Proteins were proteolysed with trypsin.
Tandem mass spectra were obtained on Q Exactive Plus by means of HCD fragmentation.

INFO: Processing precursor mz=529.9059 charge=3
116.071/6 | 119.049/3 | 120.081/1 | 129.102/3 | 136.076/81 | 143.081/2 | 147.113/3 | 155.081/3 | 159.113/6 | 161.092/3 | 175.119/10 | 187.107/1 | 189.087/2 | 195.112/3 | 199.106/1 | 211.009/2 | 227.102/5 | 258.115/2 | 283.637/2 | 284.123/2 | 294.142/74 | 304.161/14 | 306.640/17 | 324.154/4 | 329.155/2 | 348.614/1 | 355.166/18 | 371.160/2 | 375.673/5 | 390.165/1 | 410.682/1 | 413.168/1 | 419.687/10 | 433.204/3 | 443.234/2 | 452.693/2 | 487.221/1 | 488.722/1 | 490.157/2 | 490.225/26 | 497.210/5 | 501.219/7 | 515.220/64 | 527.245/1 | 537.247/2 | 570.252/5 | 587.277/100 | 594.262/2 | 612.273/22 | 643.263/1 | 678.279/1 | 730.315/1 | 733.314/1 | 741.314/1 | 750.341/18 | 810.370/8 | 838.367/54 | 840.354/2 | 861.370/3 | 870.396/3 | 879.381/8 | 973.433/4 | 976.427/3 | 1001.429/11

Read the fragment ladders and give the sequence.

The neutral mass of the precursor (m/z 529.9059, 3+) is 1586.696 Da.

We read the y series from the C-terminus, starting from water plus a proton (19.018):
y1 175.119: +156.101 = R
y2 304.161: +129.042 = E
y3 433.204: +129.043 = E
y4 490.225: +57.021 = G
y5 587.277: +97.052 = P
y6 750.341: +163.064 = Y
y7 879.381: +129.040 = E
y8 976.427: +97.046 = P
Last y ion to whole peptide (MH+): 611.28 = a stretch that the mass alone does not identify

b ions in order from the N-terminus, measured from a proton (1.007):
b? 515.220: +514.213 = a stretch that the mass alone does not identify
b? 612.273: +97.053 = P
b? 838.367: +226.094 = a mass that would fit E + P
b? 1001.429: +163.062 = Y

Result: [514.213]PPEYPGEER, incomplete where a mass is shown.

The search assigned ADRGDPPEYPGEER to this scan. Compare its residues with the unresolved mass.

Gap 514.213 -> ADRGD (514.214)
Its calculated mass is 1586.696 Da, and the precursor gives 1586.696.

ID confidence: 99%
Matched peaks: {"imm Y": 136.076, "int. PG": 155.081, "y1": 175.119, "int. PP": 195.112, "int. PE-CO": 199.106, "int. PE": 227.102, "b5++": 258.115, "int. PGE": 284.123, "y5++": 294.142, "y2": 304.161, "b6++": 306.640, "int. PPE": 324.154, "int. DRG": 329.155, "b7++": 355.166, "y6++": 375.673, "int. PEY": 390.165, "b8-H2O++": 410.682, "int. PGEE": 413.168, "b8++": 419.687, "y3": 433.204, "a5": 487.221, "y8++": 488.722, "y4": 490.225, "b5-H2O": 497.210, "b9++": 501.219, "b5": 515.220, "y9++": 537.247, "y5-NH3": 570.252, "y5": 587.277, "b6-H2O": 594.262, "b6": 612.273, "y6-NH3": 733.314, "y6": 750.341, "a8": 810.370, "b8": 838.367, "y7-H2O": 861.370, "y7": 879.381, "a9": 973.433, "y8": 976.427, "b9": 1001.429}